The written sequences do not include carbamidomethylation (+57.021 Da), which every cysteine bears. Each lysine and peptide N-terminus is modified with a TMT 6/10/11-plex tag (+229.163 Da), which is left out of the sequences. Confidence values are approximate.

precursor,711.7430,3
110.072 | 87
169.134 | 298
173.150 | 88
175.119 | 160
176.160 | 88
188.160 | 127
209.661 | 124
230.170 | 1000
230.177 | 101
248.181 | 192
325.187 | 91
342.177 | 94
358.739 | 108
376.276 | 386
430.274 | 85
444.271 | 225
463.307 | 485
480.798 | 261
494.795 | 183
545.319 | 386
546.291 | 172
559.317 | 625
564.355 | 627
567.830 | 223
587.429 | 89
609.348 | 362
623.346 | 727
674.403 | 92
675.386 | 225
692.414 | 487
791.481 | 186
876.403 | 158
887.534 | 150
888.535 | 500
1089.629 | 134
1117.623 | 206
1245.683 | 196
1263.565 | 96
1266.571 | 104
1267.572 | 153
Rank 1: KEGNTEQPVQTSK [0.99]
Precursor error: +1.2 ppm
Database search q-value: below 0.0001
Protein: REST corepressor 3 (RCOR3, Q9P2K3)
Location: 181-193
Residues whose order the peaks leave open: G3-N4
Assignments: {"230.170": "cleaved tag", "325.187": "internal QPV", "358.739": "b2++", "376.276": "y1+", "444.271": "b4++", "463.307": "y2+", "494.795": "b5++", "559.317": "b6++", "564.355": "y3+", "587.429": "b1+", "623.346": "b7++", "674.403": "y4-H2O+", "675.386": "y4-NH3+", "692.414": "y4+", "791.481": "y5+", "887.534": "b4+", "888.535": "y6+", "1089.629": "a6+", "1117.623": "b6+", "1245.683": "b7+"}

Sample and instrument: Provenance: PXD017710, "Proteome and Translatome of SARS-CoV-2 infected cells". Organism(s): Homo sapiens. Sample conditions: run type: fraction series; material: cells; fraction: 4. Enzyme used for proteolysis: trypsin. Fragmentation was carried out by HCD, with Q Exactive HF as the instrument.